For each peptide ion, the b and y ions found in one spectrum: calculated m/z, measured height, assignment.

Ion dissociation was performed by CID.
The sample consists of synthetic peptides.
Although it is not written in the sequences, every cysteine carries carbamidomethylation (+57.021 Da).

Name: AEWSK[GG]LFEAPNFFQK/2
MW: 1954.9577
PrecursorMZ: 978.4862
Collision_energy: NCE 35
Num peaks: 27
387.166 3 b3
422.240 9 y3
474.198 3 b4
569.308 6 y4
683.351 4 y5
716.336 10 b5
741.891 6 y11++
767.870 1 b12++
780.404 100 y6
785.407 8 y12++
829.420 26 b6
851.441 77 y7
878.446 28 y13++
905.433 8 b14++
942.968 1 y14++
980.484 2 y8
1105.531 39 b8
1127.552 61 y9
1176.568 49 b9
1240.636 38 y10
1273.621 2 b10
1387.664 2 b11
1482.774 4 y11
1534.733 12 b12
1569.806 4 y12
1681.801 6 b13
1809.859 4 b14

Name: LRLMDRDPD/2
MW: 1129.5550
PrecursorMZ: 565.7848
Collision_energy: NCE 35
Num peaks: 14
231.098 2 y2
270.192 1 b2
393.226 3 b6++
450.740 100 b7++
499.266 3 b8++
502.226 8 y4
509.243 3 y8++
514.317 2 b4
617.253 1 y5
629.344 11 b5
748.293 2 y6
785.445 2 b6
861.377 4 y7
900.472 1 b7

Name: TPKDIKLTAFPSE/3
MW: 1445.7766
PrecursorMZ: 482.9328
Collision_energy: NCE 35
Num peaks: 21
148.060 6 y1
199.108 2 b2
235.092 3 y2
327.203 1 b3
332.145 17 y3
342.208 4 b6++
398.750 4 b7++
442.230 26 b4
446.742 3 y8++
449.274 5 b8++
503.284 6 y9++
550.251 3 y5
555.314 4 b5
558.327 91 b10++
560.798 4 y10++
606.853 12 b11++
624.845 5 y11++
650.369 100 b12++
651.298 26 y6
673.372 1 y12++
683.409 2 b6

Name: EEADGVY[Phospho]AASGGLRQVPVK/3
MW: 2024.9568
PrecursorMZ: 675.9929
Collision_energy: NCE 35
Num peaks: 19
259.092 1 b2
330.130 1 b3
343.234 4 y3
420.277 1 y7++
442.302 1 y4
445.157 2 b4
448.787 1 y8++
477.298 6 y9++
520.814 14 y10++
556.333 12 y11++
591.851 29 y12++
601.246 2 b6
713.366 100 y13++
762.900 18 y14++
791.411 83 y15++
792.838 2 b15++
839.546 14 y7
848.925 18 y16++
884.443 30 y17++

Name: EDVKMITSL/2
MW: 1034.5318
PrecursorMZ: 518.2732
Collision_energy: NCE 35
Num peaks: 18
219.134 26 y2
245.077 37 b2
302.144 8 b5++
320.182 45 y3
358.686 8 b6++
396.238 58 y7++
409.210 3 b7++
433.266 5 y4
452.726 100 b8++
453.752 55 y8++
472.240 8 b4
564.306 11 y5
692.401 11 y6
716.365 8 b6
791.470 58 y7
817.412 8 b7
904.444 24 b8
906.496 5 y8

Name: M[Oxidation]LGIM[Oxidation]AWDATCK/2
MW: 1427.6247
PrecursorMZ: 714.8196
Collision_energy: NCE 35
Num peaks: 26
261.127 27 b2
307.143 18 y2
318.148 22 b3
390.671 2 y6++
408.191 29 y3
426.189 2 y7++
431.232 19 b4
479.228 31 y4
499.707 2 y8++
556.249 8 y9++
578.268 21 b5
584.760 26 y10++
594.255 66 y5
641.302 8 y11++
649.305 20 b6
780.334 35 y6
835.384 28 b7
851.372 57 y7
950.411 21 b8
998.407 100 y8
1021.448 18 b9
1111.491 19 y9
1122.496 13 b10
1168.513 93 y10
1281.597 10 y11
1282.526 11 b11

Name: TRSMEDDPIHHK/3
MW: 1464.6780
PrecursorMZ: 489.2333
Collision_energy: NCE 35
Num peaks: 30
147.113 2 y1
211.119 4 y3++
258.156 5 b2
267.661 3 y4++
284.172 8 y2
303.139 2 b5++
316.187 100 y5++
345.188 1 b3
360.653 3 b6++
373.701 66 y6++
418.166 7 b7++
421.231 18 y3
431.214 13 y7++
466.693 5 b8++
476.229 6 b4
523.235 1 b9++
534.315 8 y4
561.256 2 y9++
591.764 17 b10++
604.772 2 y10++
605.271 17 b5
631.367 15 y5
660.294 19 b11++
720.298 64 b6
746.394 2 y6
835.325 75 b7
861.421 2 y7
932.378 1 b8
1045.462 4 b9
1182.521 2 b10

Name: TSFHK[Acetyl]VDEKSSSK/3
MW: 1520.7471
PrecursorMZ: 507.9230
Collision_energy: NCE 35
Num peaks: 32
147.113 2 y1
161.092 4 y3++
189.087 6 b2
234.145 3 y2
268.656 5 y5++
321.177 4 y3
322.164 1 b5++
333.177 50 y6++
371.698 3 b6++
390.690 8 y7++
408.209 20 y4
429.211 4 b7++
440.225 6 y8++
473.214 5 b4
493.733 10 b8++
525.277 22 y9++
536.304 5 y5
557.780 3 b9++
593.807 70 y10++
601.296 3 b10++
643.320 7 b5
644.812 4 b11++
665.346 6 y6
667.341 100 y11++
688.328 7 b12++
710.857 20 y12++
742.388 7 b6
780.373 8 y7
857.415 50 b7
879.442 3 y8
986.458 6 b8
1049.547 3 y9

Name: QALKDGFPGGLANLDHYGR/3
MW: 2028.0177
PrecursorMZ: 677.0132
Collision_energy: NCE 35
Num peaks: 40
232.140 5 y2
266.635 12 y4++
307.169 5 b6++
313.187 8 b3
324.148 5 y5++
380.690 5 y6++
395.204 18 y3
429.229 2 b8++
437.712 15 y7++
441.282 10 b4
457.740 5 b9++
473.230 18 y8++
486.251 5 b10++
529.773 10 y9++
532.263 30 y4
542.793 12 b11++
556.309 12 b5
558.283 12 y10++
578.311 10 b12++
586.794 10 y11++
613.330 30 b6
635.320 55 y12++
647.290 52 y5
708.855 8 y13++
737.365 73 y14++
760.374 27 y6
794.879 100 y15++
817.918 8 b16++
857.452 15 b8
858.926 32 y16++
874.417 38 y7
899.450 8 b17++
914.473 10 b9
915.468 38 y17++
927.960 5 b18++
945.454 25 y8
950.987 8 y18++
971.495 5 b10
1172.581 5 y11
1269.633 5 y12

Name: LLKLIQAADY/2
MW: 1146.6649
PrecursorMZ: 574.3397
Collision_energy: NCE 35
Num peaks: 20
182.081 14 y1
227.175 9 b2
297.108 62 y2
355.270 12 b3
368.145 11 y3
390.771 2 b7++
426.289 5 b8++
439.182 37 y4
468.354 16 b4
483.803 48 b9++
567.241 24 y5
581.438 49 b5
680.325 10 y6
709.497 67 b6
780.534 27 b7
793.409 22 y7
851.571 100 b8
921.504 38 y8
966.598 47 b9
1034.588 2 y9